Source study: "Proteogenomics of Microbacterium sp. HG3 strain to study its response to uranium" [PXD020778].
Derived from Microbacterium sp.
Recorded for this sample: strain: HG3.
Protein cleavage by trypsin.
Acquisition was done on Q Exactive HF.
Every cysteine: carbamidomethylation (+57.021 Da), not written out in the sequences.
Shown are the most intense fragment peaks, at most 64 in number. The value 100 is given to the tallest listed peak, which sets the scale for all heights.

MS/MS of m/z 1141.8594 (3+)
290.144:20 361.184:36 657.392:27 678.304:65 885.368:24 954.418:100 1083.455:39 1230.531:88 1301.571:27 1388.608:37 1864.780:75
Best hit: TLLSFLPDNNMAELPSYESAFEFETTDADR
Confidence: 90%
Not ruled out: n/a
Chemical formula: C151H223N35O54S | Calculated mass: 3422.5500 Da | Bonds covered: 9 of 29 | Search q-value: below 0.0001 | Observed mass: 3422.556 Da | Order not fixed by the main ion series: T1-L14, P15-E18, F23-E24, T25-D27, D29-R30
Ions assigned: 954.42 = y8 | 1230.53 = y10 | 1864.78 = y16 | 678.30 = y6 | 1083.46 = y9 | 1388.61 = y12 | 361.18 = y3 | 657.39 = b6-H2O | 1301.57 = y11 | 290.14 = y2